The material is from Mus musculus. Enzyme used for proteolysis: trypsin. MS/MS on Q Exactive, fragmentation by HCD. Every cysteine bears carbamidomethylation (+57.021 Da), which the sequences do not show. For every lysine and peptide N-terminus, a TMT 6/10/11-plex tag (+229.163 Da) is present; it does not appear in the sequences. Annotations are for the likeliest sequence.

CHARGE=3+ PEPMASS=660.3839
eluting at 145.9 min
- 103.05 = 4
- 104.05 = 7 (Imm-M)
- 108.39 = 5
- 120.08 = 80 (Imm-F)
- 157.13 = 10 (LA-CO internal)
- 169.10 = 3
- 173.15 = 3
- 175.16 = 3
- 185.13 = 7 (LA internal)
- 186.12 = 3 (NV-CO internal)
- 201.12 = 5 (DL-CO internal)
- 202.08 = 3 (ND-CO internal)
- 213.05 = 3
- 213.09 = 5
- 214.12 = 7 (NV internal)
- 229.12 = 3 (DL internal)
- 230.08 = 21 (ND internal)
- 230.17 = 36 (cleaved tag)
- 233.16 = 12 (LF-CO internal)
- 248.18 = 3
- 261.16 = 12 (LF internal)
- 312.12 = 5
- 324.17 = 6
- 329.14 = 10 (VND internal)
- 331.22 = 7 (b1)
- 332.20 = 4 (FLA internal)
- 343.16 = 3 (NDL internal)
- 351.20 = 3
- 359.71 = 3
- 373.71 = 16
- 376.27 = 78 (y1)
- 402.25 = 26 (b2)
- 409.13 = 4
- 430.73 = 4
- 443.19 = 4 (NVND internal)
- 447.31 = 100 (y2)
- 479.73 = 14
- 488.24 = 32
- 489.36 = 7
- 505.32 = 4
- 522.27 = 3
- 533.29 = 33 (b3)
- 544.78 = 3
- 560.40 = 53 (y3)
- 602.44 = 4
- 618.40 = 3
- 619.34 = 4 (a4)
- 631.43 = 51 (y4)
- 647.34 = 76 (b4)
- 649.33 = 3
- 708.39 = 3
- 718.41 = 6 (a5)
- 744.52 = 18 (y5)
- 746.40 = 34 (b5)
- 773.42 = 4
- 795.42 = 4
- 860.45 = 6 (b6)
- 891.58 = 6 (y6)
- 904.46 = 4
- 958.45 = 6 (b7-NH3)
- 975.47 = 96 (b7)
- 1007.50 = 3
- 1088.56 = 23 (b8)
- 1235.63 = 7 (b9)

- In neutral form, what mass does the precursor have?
  1978.130 Da = 3 × (m/z − 1.00728).

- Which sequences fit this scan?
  {"TAMNVNDLFLAIAK": 0.99}

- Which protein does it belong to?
  Ras-related protein Rab-5B (Rab5b, P61021), residues 166 to 179.

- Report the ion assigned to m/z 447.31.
  m/z 447.31 represents y2, namely the last 2 residues (AK), charge 1+.

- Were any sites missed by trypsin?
  The peptide contains none.

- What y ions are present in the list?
  y1, y2, y3, y4, y5 and y6.